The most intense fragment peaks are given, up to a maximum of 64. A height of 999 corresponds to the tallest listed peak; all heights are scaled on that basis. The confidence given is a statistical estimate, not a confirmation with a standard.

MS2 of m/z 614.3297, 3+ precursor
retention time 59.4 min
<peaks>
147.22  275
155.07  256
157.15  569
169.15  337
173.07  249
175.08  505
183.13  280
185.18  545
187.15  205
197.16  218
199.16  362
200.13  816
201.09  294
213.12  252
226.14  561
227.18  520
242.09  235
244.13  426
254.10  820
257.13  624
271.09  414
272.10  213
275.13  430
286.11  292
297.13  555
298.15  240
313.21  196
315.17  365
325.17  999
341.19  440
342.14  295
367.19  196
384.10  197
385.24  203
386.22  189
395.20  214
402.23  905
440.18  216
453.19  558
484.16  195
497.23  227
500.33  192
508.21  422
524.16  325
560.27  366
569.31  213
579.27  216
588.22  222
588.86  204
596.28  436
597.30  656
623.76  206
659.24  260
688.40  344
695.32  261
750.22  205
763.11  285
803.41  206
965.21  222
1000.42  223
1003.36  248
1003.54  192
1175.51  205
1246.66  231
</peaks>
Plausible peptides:
* (pyro)-QAAAQAAAGDSLDKATLKK 99%
PTMs: cyclisation to pyroglutamate on the N-terminus
Error: -1.0 ppm
Explained intensity: 39%
Bonds covered: 12 of 18
Protein's organism: Escherichia coli
Order taken from the database: Q1-A2, G9-D10, S11-L12, A15-L17
Explained peaks: 275.13 -> y2, 560.27 -> y5, 688.40 -> y6, 803.41 -> y7, 402.23 -> y7(2+), 1003.54 -> y9, 1175.51 -> y11, 588.22 -> y11(2+), 1246.66 -> y12, 623.76 -> y12(2+), 659.24 -> y13(2+), 440.18 -> y13(3+), 183.13 -> b2, 254.10 -> b3, 325.17 -> b4, 453.19 -> b5, 524.16 -> b6, 257.13 -> y2-H2O, 579.27 -> y11-H2O(2+), 155.07 -> a2, 226.14 -> a3, 695.32 -> y14(2+) or a9

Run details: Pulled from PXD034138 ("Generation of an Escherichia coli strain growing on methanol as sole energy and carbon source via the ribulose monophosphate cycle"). organism=Escherichia coli. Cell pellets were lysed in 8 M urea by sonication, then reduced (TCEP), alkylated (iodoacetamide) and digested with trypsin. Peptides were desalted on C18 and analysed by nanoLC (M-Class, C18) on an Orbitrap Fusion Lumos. Sample conditions: material: cells. Proteins were subjected to digestion with trypsin. Acquisition was done on Orbitrap Fusion Lumos. Low-resolution MS/MS; allow 0.5 m/z on fragment masses.